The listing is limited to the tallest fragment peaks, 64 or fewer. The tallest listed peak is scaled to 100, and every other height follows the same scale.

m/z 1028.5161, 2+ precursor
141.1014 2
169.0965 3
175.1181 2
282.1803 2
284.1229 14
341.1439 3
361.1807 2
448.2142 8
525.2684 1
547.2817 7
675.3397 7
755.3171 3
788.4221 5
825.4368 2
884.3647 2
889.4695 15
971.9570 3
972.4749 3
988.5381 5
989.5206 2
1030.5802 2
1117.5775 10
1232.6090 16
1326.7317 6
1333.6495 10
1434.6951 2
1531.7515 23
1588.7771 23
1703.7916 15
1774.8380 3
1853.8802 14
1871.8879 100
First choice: LAPADGPTTDEVTLQVSGER - 99%
Modified residues: none | Formula: C86H142N24O34 | Precursor mass error: +2.7 ppm | Matched intensity: 94% | Bond coverage: 18 of 19 | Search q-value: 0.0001 | From protein: Serine/threonine-protein kinase/endoribonuclease IRE2 (ERN2, Q76MJ5) | Organism: Homo sapiens | Order not shown by the fragments: G18-E19
Assignments: y1 (175.12), y3 (361.18), y4 (448.21), y5 (547.28), y6 (675.34), y7 (788.42), y8 (889.47), y9 (988.54), y10 (1117.58), y11 (1232.61), y12 (1333.65), y13 (1434.70), y14 (1531.75), y15 (1588.78), y16 (1703.79), y17 (1774.84), y18 (1871.89), y19++ (971.96), b3 (282.18), b6 (525.27), y18-H2O (1853.88), internal AP-CO (141.10), internal AP (169.10), internal PAD (284.12), internal PADG (341.14)

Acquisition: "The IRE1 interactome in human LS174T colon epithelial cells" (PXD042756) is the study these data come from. Species of origin: Homo sapiens. The sample was digested using trypsin. Run on Q Exactive. Peaks come from MaxQuant's processed lists, in which most multiply charged fragments are given as 1+.